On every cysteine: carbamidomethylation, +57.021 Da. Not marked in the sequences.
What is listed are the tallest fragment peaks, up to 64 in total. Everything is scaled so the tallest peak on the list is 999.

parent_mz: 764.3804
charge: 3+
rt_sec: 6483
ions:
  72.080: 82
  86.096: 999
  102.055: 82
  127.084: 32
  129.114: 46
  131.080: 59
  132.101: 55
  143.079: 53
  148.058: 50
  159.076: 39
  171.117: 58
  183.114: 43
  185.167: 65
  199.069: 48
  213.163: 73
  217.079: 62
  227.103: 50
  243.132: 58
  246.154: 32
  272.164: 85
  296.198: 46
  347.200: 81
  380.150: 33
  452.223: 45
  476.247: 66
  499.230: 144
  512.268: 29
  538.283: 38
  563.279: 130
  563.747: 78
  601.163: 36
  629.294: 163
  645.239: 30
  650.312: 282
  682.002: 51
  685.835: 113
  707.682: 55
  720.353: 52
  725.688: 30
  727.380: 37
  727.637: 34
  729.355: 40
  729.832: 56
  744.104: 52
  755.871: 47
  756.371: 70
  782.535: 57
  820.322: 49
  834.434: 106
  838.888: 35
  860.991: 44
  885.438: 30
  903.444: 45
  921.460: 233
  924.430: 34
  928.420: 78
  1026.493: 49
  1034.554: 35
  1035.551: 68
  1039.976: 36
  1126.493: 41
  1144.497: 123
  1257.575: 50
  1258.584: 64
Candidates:
1. VIGLDDDEASELLSALSSETAR (confidence 99%)
Modified residues: none; Error: +0.8 ppm; Backbone bonds with an ion: 11 of 21; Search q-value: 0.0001
Matched peaks:
86.096 imm. L/I
650.312 y6
921.460 y9
563.279 y5
1144.497 b11
834.434 y8
72.080 imm. V
102.055 imm. E
347.200 y3
928.420 b9
213.163 b2
476.247 y4
185.167 a2
1258.584 b12+i
131.080 int(AS-28)
243.132 int(EL)
1257.575 b12
129.114 imm. R
452.223 y9-18(2+)
903.444 y9-18
1126.493 b11-18
159.076 int(AS)
1039.976 y20(2+)
1034.554 y10
246.154 y2

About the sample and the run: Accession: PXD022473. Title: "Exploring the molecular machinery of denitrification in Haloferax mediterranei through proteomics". Sample organism: Haloferax mediterranei ATCC 33500. The sample: strain: R-4 (ATCC 33500); material: membrane fraction (detergent micelles); genotype: wild type; treatment: anaerobic with 50 mM nitrate (denitrifying); time: 6 days anaerobic incubation; medium: 20% salt water with 0.5% yeast extract; extract: Triton X-100 solubilised membrane proteins; method: reversed-phase peptide LC, positive ESI QTOF, Auto MS/MS. Protease used: trypsin. Note that fragmentation was by CID.